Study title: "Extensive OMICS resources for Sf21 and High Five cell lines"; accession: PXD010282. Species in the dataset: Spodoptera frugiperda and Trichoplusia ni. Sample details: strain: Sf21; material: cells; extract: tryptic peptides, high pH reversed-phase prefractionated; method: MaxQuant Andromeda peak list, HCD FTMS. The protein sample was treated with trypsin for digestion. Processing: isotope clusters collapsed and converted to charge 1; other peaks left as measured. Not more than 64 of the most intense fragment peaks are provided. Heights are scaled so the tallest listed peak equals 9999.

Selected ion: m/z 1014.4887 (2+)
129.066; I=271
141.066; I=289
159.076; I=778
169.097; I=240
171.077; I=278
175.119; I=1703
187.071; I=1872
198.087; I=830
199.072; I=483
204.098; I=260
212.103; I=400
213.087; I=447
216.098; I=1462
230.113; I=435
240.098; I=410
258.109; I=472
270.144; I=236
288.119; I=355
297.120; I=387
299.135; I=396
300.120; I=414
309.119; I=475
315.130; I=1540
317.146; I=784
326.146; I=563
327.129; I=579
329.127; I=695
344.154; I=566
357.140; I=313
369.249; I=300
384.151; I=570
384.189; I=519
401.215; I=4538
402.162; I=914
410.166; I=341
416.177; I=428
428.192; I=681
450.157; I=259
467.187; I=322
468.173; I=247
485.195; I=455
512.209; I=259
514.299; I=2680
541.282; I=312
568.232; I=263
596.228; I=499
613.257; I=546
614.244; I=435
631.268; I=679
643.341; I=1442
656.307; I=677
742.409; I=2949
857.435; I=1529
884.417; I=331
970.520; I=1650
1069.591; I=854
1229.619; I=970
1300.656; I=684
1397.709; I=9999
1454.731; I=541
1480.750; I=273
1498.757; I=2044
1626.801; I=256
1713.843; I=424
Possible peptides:
* GEQSQTPAC(+57.02)VLDVELPER (prob. 99%)
Mass error: -0.1 ppm; Matched intensity: 85%; Cleavages seen: 15 of 17; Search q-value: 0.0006; Observed mass: 2026.963 Da; Order not shown by the fragments: G1-E2, P16-E17
Peak labels: 159.076: a2, 169.097: PA internal, 175.119: y1, 187.071: b2, 198.087: QS-H2O internal, 212.103: QT-H2O internal, 216.098: QS internal, 230.113: QT internal, 240.098: EQ-H2O internal, 258.109: EQ internal, 270.144: TPA internal, 297.120: b3-H2O, 299.135: SQT-H2O internal, 315.130: b3, 317.146: SQT internal, 326.146: QSQ-H2O internal, 329.127: PAC(+57.02) internal, 344.154: QSQ internal, 384.151: b4-H2O, 384.189: y3-NH3, 401.215: y3, 402.162: b4, 512.209: b5-H2O, 514.299: y4, 541.282: PAC(+57.02)VL internal, 613.257: b6-H2O, 614.244: b6-NH3, 631.268: b6, 643.341: y5, 656.307: PAC(+57.02)VLD internal, 742.409: y6, 857.435: y7, 970.520: y8, 1069.591: y9, 1229.619: y10, 1300.656: y11, 1397.709: y12, 1480.750: y13-H2O, 1498.757: y13, 1626.801: y14, 1713.843: y15